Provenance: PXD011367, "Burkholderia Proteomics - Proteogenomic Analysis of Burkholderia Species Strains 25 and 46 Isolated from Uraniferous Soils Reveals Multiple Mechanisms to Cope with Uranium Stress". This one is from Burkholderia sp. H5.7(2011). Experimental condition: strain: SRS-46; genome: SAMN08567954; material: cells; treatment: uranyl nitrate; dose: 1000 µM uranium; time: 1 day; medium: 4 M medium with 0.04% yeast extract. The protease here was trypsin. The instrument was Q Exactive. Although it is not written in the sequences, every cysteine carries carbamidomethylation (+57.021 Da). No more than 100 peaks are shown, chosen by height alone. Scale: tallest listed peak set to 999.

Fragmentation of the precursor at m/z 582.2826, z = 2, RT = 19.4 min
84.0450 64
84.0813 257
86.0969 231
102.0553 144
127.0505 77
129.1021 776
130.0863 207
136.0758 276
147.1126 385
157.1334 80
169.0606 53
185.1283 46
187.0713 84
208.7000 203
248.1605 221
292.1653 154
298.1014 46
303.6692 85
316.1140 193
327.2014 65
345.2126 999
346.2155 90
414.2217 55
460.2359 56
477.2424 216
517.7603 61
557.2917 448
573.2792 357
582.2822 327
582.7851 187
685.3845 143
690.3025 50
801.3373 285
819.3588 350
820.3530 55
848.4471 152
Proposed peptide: EGEYKPDPTK
Certainty: firm
Other possibilities: n/a
Elemental formula: C51H78N12O19
Calculated mass: 1162.5506 Da
Intensity explained: 85%
Backbone bonds with an ion: 9 of 9
Observed mass: 1162.551 Da
Fragment ions: Imm-E-H2O 84.0450, Imm-K-NH3 84.0813, a1 102.0553, y1-H2O 129.1021, y1-NH3 130.0863, Imm-Y 136.0758, y1 147.1126, b2-H2O 169.0606, b2 187.0713, y2 248.1605, internal YK 292.1653, b3-H2O 298.1014, b3 316.1140, y3-H2O 327.2014, y3 345.2126, y3 iso1 346.2155, y4 460.2359, y9 2+ 517.7603, y5 557.2917, precursor-H2O 2+ 573.2792, precursor 2+ 582.2822, precursor 2+ iso1 582.7851, y6 685.3845, b7-H2O 801.3373, b7 819.3588, y7 848.4471